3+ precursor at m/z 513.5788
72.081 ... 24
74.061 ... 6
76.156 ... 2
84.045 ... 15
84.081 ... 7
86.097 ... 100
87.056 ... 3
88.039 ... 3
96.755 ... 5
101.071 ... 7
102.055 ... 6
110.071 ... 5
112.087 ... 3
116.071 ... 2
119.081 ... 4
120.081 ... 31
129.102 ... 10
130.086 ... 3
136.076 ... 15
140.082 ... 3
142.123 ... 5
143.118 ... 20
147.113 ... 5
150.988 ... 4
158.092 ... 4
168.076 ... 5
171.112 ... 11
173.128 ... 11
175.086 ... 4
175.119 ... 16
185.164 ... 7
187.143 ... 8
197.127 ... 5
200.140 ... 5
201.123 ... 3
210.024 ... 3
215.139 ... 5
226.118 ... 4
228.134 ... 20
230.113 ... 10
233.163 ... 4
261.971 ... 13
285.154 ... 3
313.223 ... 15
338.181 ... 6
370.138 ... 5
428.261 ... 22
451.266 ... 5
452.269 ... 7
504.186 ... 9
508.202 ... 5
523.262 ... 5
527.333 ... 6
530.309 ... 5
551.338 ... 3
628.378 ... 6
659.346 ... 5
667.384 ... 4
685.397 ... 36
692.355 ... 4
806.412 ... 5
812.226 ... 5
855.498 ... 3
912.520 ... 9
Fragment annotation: 175.119 (y1); 530.309 (y4); 659.346 (y5); 806.412 (y6); 230.113 (b2); 508.202 (b4); 158.092 (y1-NH3); 74.061 (a1); 84.045 (imm(E-H2O)); 86.097 (imm(L/I)); 87.056 (imm(N)); 88.039 (imm(D)); 101.071 (imm(Q)); 102.055 (imm(E)); 112.087 (imm(R-NH3)); 120.081 (imm(F)); 136.076 (imm(Y))
Rank 1: TQYDPQFENLQR, probability 0.99
Modifications: none; Chemical formula: C67H99N19O23; Monoisotopic mass: 1537.7161 Da; Matched intensity: 40%; Cleavages seen: 6 of 11; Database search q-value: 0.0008; From protein: Uncharacterized protein (TRIADDRAFT_37214, B3RPD7); Residues whose order the peaks leave open: T1-Q2, Y3-D4, P5-Q6, N9-Q11

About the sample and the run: The sample was obtained from Trichoplax sp. H2. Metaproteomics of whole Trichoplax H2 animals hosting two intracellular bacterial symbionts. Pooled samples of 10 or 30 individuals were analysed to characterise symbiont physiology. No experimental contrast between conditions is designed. The sample: material: whole animals. Enzyme used for proteolysis: trypsin. Spectra were acquired by HCD fragmentation; the instrument was Q Exactive.